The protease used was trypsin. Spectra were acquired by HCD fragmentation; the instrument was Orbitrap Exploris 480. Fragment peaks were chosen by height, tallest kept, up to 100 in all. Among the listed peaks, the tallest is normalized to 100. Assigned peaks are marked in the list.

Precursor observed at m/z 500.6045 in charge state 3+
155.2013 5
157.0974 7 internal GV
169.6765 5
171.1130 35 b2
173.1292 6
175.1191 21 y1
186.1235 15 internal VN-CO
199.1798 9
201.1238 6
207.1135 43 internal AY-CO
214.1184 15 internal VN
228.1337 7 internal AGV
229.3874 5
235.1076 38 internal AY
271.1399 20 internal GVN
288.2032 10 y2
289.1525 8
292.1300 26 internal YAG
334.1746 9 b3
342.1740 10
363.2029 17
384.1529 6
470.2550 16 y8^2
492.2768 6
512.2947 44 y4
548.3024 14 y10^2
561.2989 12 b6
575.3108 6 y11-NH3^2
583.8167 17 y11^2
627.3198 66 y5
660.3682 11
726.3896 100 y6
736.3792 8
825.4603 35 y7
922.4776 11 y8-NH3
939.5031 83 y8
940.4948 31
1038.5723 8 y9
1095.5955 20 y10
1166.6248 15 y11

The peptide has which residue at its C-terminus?
Arginine, i.e. R.

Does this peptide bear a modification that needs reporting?
No, there is none to report.

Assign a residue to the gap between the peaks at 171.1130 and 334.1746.
Subtraction gives 163.0616, which matches the residue mass of tyrosine (Y) (163.0633).

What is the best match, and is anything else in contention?
VAYAGVNVVDSHIR
Confidence in the match: very high

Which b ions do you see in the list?
b2, b3 and b6.